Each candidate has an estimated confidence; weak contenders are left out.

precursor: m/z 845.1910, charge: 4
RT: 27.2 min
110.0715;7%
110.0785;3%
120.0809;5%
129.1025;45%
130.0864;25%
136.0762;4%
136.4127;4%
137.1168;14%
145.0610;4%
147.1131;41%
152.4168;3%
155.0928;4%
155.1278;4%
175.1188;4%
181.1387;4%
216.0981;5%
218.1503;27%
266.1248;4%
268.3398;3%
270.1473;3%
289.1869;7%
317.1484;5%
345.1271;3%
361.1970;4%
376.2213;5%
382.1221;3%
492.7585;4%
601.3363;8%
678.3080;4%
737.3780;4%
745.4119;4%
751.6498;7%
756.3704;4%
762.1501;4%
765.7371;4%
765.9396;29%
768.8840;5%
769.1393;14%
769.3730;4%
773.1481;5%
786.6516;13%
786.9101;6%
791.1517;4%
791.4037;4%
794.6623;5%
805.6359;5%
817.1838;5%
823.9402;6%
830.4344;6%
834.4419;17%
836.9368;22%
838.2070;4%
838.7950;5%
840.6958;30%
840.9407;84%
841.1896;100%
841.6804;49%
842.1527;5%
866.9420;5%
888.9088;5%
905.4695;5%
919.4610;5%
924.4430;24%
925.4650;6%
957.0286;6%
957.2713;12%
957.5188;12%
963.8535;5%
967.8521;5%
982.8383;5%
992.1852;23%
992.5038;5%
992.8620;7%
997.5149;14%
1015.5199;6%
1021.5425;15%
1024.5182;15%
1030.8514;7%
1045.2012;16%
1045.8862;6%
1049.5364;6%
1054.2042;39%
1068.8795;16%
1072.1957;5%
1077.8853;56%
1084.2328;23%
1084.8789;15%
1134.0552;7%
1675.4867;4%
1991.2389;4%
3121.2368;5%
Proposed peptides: {"SGATAGAAGGRGKGAYQDRDKPAQIRFSNISAAK": "90%"}
Modifications: none
Molecular formula: C142H233N49O47
Precursor error: +0.0 ppm
Matched intensity: 51%
Species: Homo sapiens
Order not fixed by the main ion series: S1-G2, A5-D18, R19-D20, K21-I30
Explained peaks:
imm. F 120.0809
y1-H2O 129.1025
y1-NH3 130.0864
imm. Y 136.0762
b2 145.0610
y1 147.1131
b3 216.0981
y2 218.1503
y3 289.1869
b4 317.1484
y4 376.2213
y16+++ 601.3363
y14++ 765.9396
prec-H2O++++ 840.6958
prec-NH3++++ 840.9407
prec-NH3++++ M+1 841.1896
b20++ 924.4430
b13-H2O 1024.5182
b32+++ 1054.2042
b33+++ 1077.8853

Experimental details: This one is from Homo sapiens. The peptides result from digestion with trypsin. Fragmentation: HCD.